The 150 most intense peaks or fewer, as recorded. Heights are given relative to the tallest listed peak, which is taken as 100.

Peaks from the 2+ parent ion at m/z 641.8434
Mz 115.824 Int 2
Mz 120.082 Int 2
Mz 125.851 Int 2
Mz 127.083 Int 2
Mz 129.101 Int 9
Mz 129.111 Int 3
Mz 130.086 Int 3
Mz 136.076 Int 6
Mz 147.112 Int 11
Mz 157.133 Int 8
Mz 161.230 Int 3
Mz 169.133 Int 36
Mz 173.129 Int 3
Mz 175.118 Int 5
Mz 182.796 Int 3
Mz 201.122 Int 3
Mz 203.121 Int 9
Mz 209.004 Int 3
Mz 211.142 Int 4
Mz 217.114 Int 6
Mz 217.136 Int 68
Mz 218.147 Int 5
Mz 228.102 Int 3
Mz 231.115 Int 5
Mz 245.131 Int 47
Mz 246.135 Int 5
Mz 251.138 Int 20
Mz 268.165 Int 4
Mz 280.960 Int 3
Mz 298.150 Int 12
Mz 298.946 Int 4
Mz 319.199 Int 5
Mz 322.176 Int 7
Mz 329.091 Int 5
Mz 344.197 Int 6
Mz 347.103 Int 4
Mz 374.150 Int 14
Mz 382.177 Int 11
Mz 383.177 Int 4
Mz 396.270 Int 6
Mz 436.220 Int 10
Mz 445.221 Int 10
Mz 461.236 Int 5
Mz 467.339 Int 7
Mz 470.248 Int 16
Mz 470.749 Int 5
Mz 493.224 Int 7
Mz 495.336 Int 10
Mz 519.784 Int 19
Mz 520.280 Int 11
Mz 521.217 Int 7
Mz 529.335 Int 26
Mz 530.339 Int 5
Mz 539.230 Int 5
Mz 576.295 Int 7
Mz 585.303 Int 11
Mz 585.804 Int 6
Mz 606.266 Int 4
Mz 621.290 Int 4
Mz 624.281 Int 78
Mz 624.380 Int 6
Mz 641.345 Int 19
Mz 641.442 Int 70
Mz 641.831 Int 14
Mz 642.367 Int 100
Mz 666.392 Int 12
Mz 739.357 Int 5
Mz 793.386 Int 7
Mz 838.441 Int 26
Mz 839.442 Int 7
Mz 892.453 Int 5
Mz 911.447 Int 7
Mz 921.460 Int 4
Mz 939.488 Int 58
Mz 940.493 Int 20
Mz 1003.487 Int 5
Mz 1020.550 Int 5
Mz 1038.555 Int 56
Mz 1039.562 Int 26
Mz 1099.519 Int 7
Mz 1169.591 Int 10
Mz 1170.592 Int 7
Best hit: IMVTGDHPITAK (confidence 0.99)
Theoretical neutral mass: 1281.6751 Da | Mass error: -2.2 ppm | Bond coverage: 9 of 11 | Measured neutral mass: 1281.672 Da | Termini: one end was not made by the enzyme
Fragment annotation:
a2 217.14
y9 939.49
y10 1038.56
b2 245.13
y5 529.34
y8 838.44
y10 M+1 1039.56
y9 M+1 940.49
y10 2+ 519.78
y9 2+ 470.25
y6 666.39
y10 2+ M+1 520.28
y11 2+ 585.30
y1 147.11
y11 1169.59
MV-CO internal 203.12
y1-H2O 129.10
y11 M+1 1170.59
y11-H2O 2+ 576.30
y8 M+1 839.44
b3 344.20
y11 2+ M+1 585.80
b2 M+1 246.14
y10-H2O 1020.55
y9 2+ M+1 470.75
MV internal 231.12
y3 319.20
y9-H2O 2+ 461.24
y5 M+1 530.34
y2 218.15
PI internal 211.14
y1-NH3 130.09
y2-NH3 201.12

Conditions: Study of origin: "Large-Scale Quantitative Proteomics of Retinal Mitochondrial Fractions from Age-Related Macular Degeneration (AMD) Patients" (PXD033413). The biological material was derived from Homo sapiens. Conditions of this sample: material: retinal pigment epithelium, organelle-enriched fraction; clinical group: early AMD (Minnesota Grading System stage 2). The peptides result from digestion with trypsin. The instrument in this experiment was Orbitrap Fusion Lumos.